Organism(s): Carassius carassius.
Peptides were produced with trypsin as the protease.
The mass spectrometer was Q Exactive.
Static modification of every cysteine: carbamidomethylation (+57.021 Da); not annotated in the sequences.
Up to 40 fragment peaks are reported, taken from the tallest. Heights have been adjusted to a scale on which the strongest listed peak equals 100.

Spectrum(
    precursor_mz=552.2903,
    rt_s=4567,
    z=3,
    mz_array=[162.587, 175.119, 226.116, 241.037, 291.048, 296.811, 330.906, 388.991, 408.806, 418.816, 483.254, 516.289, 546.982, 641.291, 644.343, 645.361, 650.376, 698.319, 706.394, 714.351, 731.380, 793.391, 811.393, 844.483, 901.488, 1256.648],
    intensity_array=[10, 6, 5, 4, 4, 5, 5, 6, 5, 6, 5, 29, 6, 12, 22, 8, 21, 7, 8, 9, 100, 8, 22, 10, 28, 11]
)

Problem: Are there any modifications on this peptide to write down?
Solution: No, nothing to report.

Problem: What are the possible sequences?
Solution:
  DKFSYIGLSQNNLR, probability 99%

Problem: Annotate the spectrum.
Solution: 731.380 is y6 | 516.289 is y4 | 901.488 is y8 | 811.393 is b7 | 644.343 is y5 | 641.291 is b5 | 714.351 is y6-NH3 | 793.391 is b7-H2O | 175.119 is y1 | 226.116 is b2-H2O

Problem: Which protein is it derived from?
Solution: Ran-binding protein 9 (LOC113118210, A0A6P6RC65, Carassius auratus), residues 55 to 68; it is shared, with other genes numbering 1.

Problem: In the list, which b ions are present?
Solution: b5 and b7.